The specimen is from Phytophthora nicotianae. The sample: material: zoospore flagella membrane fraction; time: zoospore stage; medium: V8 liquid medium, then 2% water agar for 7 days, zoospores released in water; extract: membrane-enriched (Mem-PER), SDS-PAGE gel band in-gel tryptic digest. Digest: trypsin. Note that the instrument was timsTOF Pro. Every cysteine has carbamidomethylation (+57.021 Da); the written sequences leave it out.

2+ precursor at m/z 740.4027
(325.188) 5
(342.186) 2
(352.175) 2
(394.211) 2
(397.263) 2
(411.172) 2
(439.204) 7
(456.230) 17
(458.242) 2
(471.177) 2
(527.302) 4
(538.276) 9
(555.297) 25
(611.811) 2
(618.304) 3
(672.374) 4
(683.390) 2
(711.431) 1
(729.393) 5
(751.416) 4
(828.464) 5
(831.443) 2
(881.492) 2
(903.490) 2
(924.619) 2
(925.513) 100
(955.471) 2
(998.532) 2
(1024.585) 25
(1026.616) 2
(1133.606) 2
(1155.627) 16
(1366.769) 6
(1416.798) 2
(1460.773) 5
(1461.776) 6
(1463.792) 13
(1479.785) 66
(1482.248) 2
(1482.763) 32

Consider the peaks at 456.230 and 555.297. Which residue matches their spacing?
The difference is 99.067, which corresponds to valine (V), residue mass 99.068.

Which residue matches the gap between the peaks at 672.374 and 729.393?
A residue mass of 57.021, that of glycine (G), matches the observed gap of 57.019.

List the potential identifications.
NPIMVPVGPETLGR
Confidence: 0.99

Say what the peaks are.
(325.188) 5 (b3)
(342.186) 2 (internal PIM)
(352.175) 2 (?)
(394.211) 2 (?)
(397.263) 2 (?)
(411.172) 2 (?)
(439.204) 7 (b4-NH3)
(456.230) 17 (b4)
(458.242) 2 (?)
(471.177) 2 (?)
(527.302) 4 (a5)
(538.276) 9 (b5-NH3)
(555.297) 25 (b5)
(611.811) 2 (?)
(618.304) 3 (?)
(672.374) 4 (y6)
(683.390) 2 (y13²⁺)
(711.431) 1 (?)
(729.393) 5 (y7)
(751.416) 4 (b7)
(828.464) 5 (y8)
(831.443) 2 (?)
(881.492) 2 (?)
(903.490) 2 (?)
(924.619) 2 (?)
(925.513) 100 (y9)
(955.471) 2 (?)
(998.532) 2 (?)
(1024.585) 25 (y10)
(1026.616) 2 (?)
(1133.606) 2 (?)
(1155.627) 16 (y11)
(1366.769) 6 (?)
(1416.798) 2 (?)
(1460.773) 5 (?)
(1461.776) 6 (?)
(1463.792) 13 (?)
(1479.785) 66 (?)
(1482.248) 2 (?)
(1482.763) 32 (?)